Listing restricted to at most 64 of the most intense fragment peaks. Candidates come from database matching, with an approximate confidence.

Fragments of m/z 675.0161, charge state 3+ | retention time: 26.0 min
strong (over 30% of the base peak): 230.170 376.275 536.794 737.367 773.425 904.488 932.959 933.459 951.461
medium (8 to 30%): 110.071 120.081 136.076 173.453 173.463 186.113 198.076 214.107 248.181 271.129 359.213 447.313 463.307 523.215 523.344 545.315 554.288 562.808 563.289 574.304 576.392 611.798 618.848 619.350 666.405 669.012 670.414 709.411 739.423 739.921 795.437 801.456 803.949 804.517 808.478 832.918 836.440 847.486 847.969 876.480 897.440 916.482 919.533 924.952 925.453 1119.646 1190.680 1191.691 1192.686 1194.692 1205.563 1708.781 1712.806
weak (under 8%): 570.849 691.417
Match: (tmt)-EASGYVDRDMFFK(tmt)
Confidence in the match: secure
Modifications: a TMT 6/10/11-plex tag on the N-terminus and a TMT 6/10/11-plex tag on K13
Calculated monoisotopic mass: 2022.0286 Da
Error: -1.1 ppm
Share of listed intensity explained: 44%
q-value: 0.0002
Species: Homo sapiens
Precursor neutral mass: 2022.026 Da
Fragment ions: 376.28 y_1; 523.34 y_2; 670.41 y_3; 801.46 y_4; 916.48 y_5; 536.79 y_6^2; 832.92 y_12^2; 359.21 b_1; 574.30 b_4; 737.37 b_5; 836.44 b_6; 951.46 b_7; 554.29 b_8^2; 611.80 b_9^2; 933.46 b_7-H2O; 1205.56 b_9-NH3; 669.01 prec-H2O^3; 120.08 immonium F; 136.08 immonium Y; 230.17 tag ion
Looks chimeric with: (tmt)-SLDLDISK(tmt), charge 2, m/z 674.91; its peaks: 463.31 y_2; 545.32 b_3; 576.39 y_3; 691.42 y_4; 773.43 b_5; 919.53 y_6

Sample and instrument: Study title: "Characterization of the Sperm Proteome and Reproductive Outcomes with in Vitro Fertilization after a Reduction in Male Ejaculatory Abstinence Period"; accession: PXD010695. Sample organism: Homo sapiens. The sample: material: sperm from semen; clinical group: normal. Protease for the digest: trypsin. The instrument in this experiment was Orbitrap Fusion; ions were fragmented by HCD.